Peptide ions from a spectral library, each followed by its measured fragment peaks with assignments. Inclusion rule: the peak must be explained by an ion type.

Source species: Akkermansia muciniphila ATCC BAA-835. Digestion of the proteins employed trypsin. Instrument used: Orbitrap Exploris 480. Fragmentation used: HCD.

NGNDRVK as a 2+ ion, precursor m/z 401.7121
- 129.102 (32) y1-H2O
- 130.086 (22) y1-NH3
- 144.077 (17) a2
- 147.112 (31) y1
- 155.045 (9) b2-NH3
- 172.071 (26) b2
- 316.180 (8) y5++
- 335.686 (4) y6-H2O++
- 336.177 (8) y6-NH3++
- 344.690 (66) y6++
- 393.198 (96) precursor-NH3++
- 500.280 (5) y4-NH3
- 517.310 (32) y4
- 540.216 (10) b5-NH3
- 557.243 (14) b5
- 613.348 (13) y5-H2O
- 614.329 (8) y5-NH3
- 631.352 (49) y5
- 639.289 (7) b6-NH3
- 656.317 (14) b6
- 670.360 (7) y6-H2O
- 671.348 (18) y6-NH3
- 688.373 (100) y6
Reliability: confident